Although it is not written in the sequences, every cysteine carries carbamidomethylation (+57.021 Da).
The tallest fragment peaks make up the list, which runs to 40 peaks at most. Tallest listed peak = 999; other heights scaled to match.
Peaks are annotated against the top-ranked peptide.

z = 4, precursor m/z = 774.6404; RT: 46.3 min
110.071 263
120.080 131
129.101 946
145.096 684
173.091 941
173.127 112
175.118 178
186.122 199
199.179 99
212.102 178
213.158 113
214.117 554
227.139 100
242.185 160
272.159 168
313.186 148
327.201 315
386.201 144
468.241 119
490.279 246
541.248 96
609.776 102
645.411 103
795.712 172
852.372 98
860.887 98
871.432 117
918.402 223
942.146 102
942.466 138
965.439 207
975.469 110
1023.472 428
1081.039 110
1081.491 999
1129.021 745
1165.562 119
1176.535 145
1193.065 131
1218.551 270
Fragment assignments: 110.071: H immonium, 145.096: a2, 173.091: b2, 175.118: y1, 186.122: VN-CO internal, 212.102: PN internal, 213.158: VL internal, 214.117: VN internal, 242.185: LK internal, 272.159: b3, 313.186: VNV internal, 327.201: NVL internal, 386.201: b4, 468.241: b5-NH3, 490.279: y4, 541.248: y9 2+, 609.776: y10 2+, 795.712: y20 3+, 852.372: y14-NH3 2+, 860.887: y14 2+, 918.402: y15 2+, 942.146: y24 3+, 1023.472: y17 2+, 1081.491: y9, 1129.021: y19 2+, 1193.065: y20 2+, 1218.551: y10
ID: TAVNVLLKPNPLDQTCIHPESYDIAMR
Certainty: good
Modified residues: only the fixed ones
Elemental formula: C135H219N37O42S2
Calculated monoisotopic mass: 3094.5580 Da
Matched intensity: 76%
Cleavages seen: 12 of 26
Residues whose order the peaks leave open: T1-A2, V5-L7, P9-N10, P11-L12, Q14-I17, P19-D23, I24-M26

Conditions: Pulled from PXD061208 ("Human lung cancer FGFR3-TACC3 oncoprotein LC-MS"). This one is from Homo sapiens. The study looks for interaction partners that may mediate oncogenesis driven by the FGFR3-TACC3 fusion in lung cancer. FLAG immunoprecipitates from A549 cells expressing FGFR3 or one of two FGFR3-TACC3 fusion variants (FTS, FTL) were analysed by label-free quantitative proteomics. Recorded for this sample: strain: A549; material: cell lysate immunoprecipitate; extract: anti-FLAG immunoprecipitation. Digestion was done with trypsin. The instrument was Orbitrap Exploris 480, and the fragmentation method was HCD.